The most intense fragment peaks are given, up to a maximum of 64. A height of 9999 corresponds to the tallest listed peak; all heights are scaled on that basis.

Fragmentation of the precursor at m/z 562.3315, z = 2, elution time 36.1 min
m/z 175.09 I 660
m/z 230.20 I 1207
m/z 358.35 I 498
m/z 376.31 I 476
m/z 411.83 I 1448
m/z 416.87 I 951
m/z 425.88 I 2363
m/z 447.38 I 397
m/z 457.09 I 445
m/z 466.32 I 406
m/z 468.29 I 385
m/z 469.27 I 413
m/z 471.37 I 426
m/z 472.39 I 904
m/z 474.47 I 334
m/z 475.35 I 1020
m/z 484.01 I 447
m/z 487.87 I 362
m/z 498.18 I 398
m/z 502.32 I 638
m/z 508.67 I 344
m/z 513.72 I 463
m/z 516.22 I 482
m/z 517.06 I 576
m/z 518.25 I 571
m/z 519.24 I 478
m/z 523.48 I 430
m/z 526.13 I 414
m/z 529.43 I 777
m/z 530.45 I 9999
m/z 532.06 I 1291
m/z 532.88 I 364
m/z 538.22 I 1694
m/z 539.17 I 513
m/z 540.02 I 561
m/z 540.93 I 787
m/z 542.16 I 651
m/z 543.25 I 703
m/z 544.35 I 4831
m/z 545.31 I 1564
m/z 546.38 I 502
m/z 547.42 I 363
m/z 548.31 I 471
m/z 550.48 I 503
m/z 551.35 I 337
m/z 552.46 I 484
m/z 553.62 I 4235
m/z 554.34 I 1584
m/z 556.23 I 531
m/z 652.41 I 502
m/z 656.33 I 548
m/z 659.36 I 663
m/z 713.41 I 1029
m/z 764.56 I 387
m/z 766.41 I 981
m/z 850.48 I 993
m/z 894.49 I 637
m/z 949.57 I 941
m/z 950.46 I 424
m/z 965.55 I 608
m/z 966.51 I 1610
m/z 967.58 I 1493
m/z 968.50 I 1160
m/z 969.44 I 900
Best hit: [+229.1629]-QNALGHVR 99%
PTMs: a TMT 6/10/11-plex tag on the N-terminus
Precursor error: +2.1 ppm
Backbone bonds with an ion: 7 of 7
Source protein: 1-acyl-sn-glycerol-3-phosphate acyltransferase epsilon (AGPAT5, Q9NUQ2)
Protein positions: 109-116
Order not fixed by the main ion series: none
Fragment assignments: 175.09 y1, 358.35 b1, 425.88 b6^2, 468.29 y4, 472.39 b2, 475.35 b7^2, 543.25 b3, 553.62 prec-H2O^2, 652.41 y6, 656.33 b4, 713.41 b5, 766.41 y7, 850.48 b6, 949.57 b7, 950.46 b7 M+1

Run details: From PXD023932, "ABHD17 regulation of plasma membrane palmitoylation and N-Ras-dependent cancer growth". Sample source (organism): Homo sapiens. The study characterises ABD957, a selective covalent inhibitor of ABHD17 depalmitoylases, and its effects on N-Ras and proteome-wide protein palmitoylation in NRAS-mutant acute myeloid leukemia cells. OCI-AML3 cells were treated with inhibitors (for example ABD957 or Palmostatin M) and metabolically labelled in situ with the alkyne fatty acid probe 17-ODYA. Labelled proteins were then enriched and quantified by LC-MS. Sample details: strain: OCI-AML3; material: cells. The protease here was trypsin. Which fragmentation method? CID. Fragments were measured at unit resolution, so match them within 0.5 m/z.